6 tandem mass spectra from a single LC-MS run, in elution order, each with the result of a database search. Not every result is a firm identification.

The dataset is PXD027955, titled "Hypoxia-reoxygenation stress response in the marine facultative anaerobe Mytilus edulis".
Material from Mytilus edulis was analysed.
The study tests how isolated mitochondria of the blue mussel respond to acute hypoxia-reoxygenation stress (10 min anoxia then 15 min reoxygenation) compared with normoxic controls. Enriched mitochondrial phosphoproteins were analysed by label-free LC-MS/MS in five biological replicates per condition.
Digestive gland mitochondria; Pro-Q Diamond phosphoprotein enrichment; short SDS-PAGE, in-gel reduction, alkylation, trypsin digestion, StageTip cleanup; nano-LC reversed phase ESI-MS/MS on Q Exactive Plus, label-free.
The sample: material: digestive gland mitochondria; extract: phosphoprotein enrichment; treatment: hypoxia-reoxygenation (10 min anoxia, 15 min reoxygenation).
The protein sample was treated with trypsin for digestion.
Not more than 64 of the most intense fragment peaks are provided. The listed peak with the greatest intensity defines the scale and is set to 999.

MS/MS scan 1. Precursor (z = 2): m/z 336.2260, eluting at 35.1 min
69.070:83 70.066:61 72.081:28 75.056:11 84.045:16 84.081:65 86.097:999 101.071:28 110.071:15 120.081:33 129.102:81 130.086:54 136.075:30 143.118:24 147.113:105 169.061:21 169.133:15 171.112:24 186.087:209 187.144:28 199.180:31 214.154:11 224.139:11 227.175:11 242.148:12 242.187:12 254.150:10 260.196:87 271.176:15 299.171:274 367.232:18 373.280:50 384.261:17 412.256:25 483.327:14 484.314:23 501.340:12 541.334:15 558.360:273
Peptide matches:
1. AVAGLIK (0.65)
Marked peaks: immonium V 72.081 | immonium K-NH3 84.081 | immonium L/I 86.097 | y1-H2O 129.102 | y1-NH3 130.086 | a2 143.118 | y1 147.113 | b2 171.112 | int LI-CO 199.180 | a3 214.154 | b3-H2O 224.139 | int LI 227.175 | b3 242.148 | y2-H2O 242.187 | y2 260.196 | a4 271.176 | b4 299.171 | y3 373.280 | a5 384.261 | b5 412.256 | y5-NH3 484.314 | y5 501.340

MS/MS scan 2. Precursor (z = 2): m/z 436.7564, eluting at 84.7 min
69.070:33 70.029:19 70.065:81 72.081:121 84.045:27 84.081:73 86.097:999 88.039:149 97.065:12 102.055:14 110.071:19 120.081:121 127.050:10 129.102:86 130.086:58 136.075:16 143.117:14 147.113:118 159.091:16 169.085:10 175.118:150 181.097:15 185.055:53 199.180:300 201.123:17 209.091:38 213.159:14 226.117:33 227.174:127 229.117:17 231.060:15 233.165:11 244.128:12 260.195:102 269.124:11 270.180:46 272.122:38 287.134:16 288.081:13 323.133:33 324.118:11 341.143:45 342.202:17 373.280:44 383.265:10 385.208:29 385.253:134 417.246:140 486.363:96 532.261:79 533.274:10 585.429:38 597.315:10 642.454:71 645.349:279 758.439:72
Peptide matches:
1. SIPSDLIK (0.35)
2. SIPSDILK (0.35)
I/L variants: identical fragment masses.
Marked peaks for the first candidate: immonium P 70.065 | immonium K-NH3 84.081 | immonium L/I 86.097 | immonium D 88.039 | y1-H2O 129.102 | y1-NH3 130.086 | y1 147.113 | b2 201.123 | y2 260.195 | a3 270.180 | int DLI 342.202 | y3 373.280 | b4 385.208

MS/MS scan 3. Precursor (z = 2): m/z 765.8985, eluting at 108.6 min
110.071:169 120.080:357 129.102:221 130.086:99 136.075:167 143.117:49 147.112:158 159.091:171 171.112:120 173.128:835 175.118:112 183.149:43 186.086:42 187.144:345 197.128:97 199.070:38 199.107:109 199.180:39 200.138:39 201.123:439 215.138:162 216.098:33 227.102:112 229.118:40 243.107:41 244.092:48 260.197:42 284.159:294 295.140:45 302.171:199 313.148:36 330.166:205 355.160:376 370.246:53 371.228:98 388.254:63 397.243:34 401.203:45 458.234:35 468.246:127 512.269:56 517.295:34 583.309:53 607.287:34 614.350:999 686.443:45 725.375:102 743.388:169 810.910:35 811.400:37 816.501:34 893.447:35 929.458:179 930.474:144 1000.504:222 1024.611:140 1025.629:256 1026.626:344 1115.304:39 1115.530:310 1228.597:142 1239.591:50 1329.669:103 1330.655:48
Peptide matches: not identified

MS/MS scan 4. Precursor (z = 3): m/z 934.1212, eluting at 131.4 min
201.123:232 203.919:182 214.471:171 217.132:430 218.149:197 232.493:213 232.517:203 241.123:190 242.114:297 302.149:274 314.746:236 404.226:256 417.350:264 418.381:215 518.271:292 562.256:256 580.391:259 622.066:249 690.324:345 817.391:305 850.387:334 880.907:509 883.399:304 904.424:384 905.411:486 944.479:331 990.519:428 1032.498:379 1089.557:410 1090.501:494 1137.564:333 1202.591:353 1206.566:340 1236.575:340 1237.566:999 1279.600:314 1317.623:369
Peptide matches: unidentified

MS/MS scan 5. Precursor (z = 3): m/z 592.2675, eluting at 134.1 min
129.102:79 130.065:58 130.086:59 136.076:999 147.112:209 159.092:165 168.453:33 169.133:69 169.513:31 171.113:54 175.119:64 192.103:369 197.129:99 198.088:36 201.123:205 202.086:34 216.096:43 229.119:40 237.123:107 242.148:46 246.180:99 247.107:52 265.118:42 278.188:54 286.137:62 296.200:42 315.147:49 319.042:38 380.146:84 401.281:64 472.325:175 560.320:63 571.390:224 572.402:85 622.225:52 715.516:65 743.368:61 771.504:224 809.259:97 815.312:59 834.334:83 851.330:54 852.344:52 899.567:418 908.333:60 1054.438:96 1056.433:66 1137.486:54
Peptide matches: unassigned

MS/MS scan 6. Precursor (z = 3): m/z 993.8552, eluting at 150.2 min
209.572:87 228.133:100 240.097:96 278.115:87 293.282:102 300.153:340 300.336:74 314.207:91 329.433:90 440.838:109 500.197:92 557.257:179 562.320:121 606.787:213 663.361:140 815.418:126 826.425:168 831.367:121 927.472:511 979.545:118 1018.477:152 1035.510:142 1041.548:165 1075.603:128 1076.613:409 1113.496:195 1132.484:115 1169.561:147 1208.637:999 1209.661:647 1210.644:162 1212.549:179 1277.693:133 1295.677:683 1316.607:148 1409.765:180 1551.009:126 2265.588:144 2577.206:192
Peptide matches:
1. EGIISTDDAQTVLEVLSPAITYTSVQTK (0.90)
Molecular formula: C130H215N31O48
Monoisotopic mass: 2978.5336 Da
Intensity explained: 43%
Bonds covered: 8 of 27
Marked peaks: int VQ 228.133 | b3 300.153 | int IIS 314.207 | y5 562.320 | y6 663.361 | y7 826.425 | b8 831.367 | y8 927.472 | b11-H2O 1113.496 | y11 1208.637 | y12 1295.677